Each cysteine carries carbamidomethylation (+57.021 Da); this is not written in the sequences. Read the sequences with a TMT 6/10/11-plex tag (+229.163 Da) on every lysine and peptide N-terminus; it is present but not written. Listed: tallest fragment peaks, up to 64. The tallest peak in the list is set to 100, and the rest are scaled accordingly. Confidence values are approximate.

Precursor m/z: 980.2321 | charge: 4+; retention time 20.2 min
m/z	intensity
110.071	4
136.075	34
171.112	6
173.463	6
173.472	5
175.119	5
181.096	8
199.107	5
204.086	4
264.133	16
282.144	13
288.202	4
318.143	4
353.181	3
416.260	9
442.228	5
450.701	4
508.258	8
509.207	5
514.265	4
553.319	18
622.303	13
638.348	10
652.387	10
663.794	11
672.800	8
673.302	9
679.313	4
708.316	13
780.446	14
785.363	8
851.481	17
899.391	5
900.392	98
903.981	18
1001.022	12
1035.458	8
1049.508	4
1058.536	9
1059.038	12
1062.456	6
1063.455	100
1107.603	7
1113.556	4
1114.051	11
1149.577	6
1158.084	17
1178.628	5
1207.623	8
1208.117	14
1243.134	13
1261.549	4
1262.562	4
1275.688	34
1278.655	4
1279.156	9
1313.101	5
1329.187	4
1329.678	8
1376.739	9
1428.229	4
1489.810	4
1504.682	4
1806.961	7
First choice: YDNYDYPTTAAVAQN(+0.98)GHPGYLTPAQQAQVHQLR
Probability: 98%
Mods: deamidation on N15
Precursor error: +0.5 ppm
Intensity explained: 84%
Backbone bonds with an ion: 25 of 32
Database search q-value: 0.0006
From protein: CRAL-TRIO domain-containing protein (CTHT_0016350, G0S286)
Protein's organism: Chaetomium thermophilum
Observed mass: 3916.899 Da
Residues the ladder does not order: Y1-D2, P7-T8, A13-Q14, G16-H17, P18-Y20
What each peak is: 110.071 [imm H] | 136.075 [imm Y] | 171.112 [int(AV)] | 175.119 [y1] | 181.096 [int(PT-H2O)] | 199.107 [int(PT)] | 288.202 [y2] | 318.143 [int(PGY)] | 416.260 [y3] | 442.228 [int(PTTAA)] | 508.258 [b2] | 553.319 [y4] | 622.303 [b3] | 638.348 [y11++] | 652.387 [y5] | 780.446 [y6] | 785.363 [b4] | 851.481 [y7] | 900.392 [b5] | 903.981 [y16++] | 1001.022 [y18++] | 1035.458 [a6] | 1058.536 [y19++] | 1059.038 [y19++ isotope] | 1063.455 [b6] | 1107.603 [y9] | 1113.556 [y20-H2O++] | 1114.051 [y20-NH3++] | 1149.577 [y21-NH3++] | 1158.084 [y21++] | 1178.628 [y10] | 1207.623 [y22++] | 1208.117 [y22++ isotope] | 1243.134 [y23++] | 1261.549 [b8] | 1262.562 [b8 isotope] | 1275.688 [y11] | 1278.655 [y24++] | 1279.156 [y24++ isotope] | 1313.101 [b22-H2O++] | 1329.187 [y25++] | 1329.678 [y25++ isotope] | 1376.739 [y12] | 1428.229 [y27++] | 1489.810 [y13] | 1504.682 [b11] | 1806.961 [y16]

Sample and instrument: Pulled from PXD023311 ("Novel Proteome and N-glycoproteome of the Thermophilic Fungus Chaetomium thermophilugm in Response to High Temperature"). Species sampled: Thermochaetoides thermophila. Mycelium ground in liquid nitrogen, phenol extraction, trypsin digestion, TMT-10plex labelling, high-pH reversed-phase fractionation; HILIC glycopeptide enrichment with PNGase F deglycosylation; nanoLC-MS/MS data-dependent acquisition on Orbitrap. The sample: strain: CGMCC 3.17990; material: mycelium; medium: CCM medium; time: 3 days growth; temperature: 30, 50 and 55 °C mixed in one TMT set; fraction: 16. Digestion of the proteins employed trypsin. Instrument and fragmentation method: Q Exactive Plus, HCD.